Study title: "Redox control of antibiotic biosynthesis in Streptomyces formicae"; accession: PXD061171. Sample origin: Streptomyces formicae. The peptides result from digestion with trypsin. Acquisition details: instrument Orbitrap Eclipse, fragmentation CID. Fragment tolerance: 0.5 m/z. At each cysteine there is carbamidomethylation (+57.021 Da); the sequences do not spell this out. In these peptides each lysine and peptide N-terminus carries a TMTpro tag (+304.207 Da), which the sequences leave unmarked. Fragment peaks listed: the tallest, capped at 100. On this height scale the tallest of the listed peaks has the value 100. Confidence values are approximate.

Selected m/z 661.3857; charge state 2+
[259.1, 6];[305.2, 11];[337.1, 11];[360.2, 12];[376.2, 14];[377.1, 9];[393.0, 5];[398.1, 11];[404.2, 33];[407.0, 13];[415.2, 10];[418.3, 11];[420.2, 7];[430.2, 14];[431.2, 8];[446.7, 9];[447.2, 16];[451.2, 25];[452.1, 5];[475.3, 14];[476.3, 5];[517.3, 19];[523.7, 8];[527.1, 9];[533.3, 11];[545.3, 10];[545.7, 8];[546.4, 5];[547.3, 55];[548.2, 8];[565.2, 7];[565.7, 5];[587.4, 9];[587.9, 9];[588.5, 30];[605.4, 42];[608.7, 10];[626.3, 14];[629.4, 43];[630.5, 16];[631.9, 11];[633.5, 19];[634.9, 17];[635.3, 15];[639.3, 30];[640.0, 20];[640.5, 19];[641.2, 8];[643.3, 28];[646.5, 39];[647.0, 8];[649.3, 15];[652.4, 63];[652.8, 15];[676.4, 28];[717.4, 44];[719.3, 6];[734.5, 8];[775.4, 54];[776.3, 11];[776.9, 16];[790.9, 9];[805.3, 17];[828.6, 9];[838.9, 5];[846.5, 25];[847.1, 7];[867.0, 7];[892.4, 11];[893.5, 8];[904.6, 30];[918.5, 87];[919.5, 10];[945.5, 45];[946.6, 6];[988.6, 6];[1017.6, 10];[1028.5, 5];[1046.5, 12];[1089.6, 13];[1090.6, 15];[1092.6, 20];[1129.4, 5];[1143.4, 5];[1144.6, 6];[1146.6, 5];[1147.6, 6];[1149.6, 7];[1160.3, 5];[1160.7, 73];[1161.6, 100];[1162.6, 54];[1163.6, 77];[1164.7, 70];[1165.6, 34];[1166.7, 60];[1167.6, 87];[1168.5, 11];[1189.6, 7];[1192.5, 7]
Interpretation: VLEEAVTTR (confidence 99%)
PTMs: only the fixed ones
Share of listed intensity explained: 27%
Cleavages seen: 8 of 8
From protein: Uncharacterized protein (KY5_2182, A0A291Q5X8)
Precursor neutral mass: 1320.757 Da
Order taken from the database: none
Annotation: 259.1 -> y2-NH3; 360.2 -> y3-NH3; 376.2 -> a1; 404.2 -> b1; 517.3 -> b2; 547.3 -> y5; 548.2 -> y5 isotope; 646.5 -> b3; 652.4 -> prec-H2O++; 676.4 -> y6; 775.4 -> b4; 776.3 -> b4 isotope; 805.3 -> y7; 846.5 -> b5; 918.5 -> y8; 919.5 -> y8 isotope; 945.5 -> b6; 946.6 -> b6 isotope; 1046.5 -> b7; 1147.6 -> b8